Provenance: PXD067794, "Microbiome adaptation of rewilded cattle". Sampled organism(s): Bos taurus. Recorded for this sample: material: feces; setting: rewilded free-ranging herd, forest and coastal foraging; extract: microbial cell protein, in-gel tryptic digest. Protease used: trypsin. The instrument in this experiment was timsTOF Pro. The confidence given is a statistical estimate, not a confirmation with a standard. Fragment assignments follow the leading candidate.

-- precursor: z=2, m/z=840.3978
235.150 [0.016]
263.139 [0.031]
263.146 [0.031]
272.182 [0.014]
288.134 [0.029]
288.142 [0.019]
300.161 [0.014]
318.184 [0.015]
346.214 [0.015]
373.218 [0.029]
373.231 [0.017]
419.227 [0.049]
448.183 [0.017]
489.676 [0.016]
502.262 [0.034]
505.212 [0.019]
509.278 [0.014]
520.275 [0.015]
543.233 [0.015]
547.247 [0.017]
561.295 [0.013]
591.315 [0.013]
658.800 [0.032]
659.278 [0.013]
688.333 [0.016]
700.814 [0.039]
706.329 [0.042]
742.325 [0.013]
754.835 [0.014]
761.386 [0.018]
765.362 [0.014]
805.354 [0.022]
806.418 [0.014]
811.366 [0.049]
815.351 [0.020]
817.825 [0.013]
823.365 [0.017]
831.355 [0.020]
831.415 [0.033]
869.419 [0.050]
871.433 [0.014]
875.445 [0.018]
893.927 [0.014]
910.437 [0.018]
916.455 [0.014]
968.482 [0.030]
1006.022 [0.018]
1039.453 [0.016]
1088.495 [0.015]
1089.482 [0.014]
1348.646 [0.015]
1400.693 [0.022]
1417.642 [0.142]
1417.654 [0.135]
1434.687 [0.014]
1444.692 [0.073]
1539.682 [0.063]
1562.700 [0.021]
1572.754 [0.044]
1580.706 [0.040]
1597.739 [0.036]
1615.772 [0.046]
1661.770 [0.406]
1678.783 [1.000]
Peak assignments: 263.139: b2 | 509.278: y4 | 547.247: b5-H2O | 658.800: y11++ | 700.814: y12-NH3++ | 811.366: b7 | 869.419: y7 | 910.437: b8 | 968.482: y8 | 1039.453: b9-H2O | 1417.642: y12 | 1562.700: y13-H2O | 1580.706: y13
Peptide candidates: {"VYTNSM(ox)VVM(ox)NSFQK": "firm"}
PTMs: oxidation on M6 and oxidation on M9
Explained intensity: 16%
Cleavages seen: 7 of 13
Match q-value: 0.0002
Stretches of unproven order: N4-M6, M9-N10, S11-K14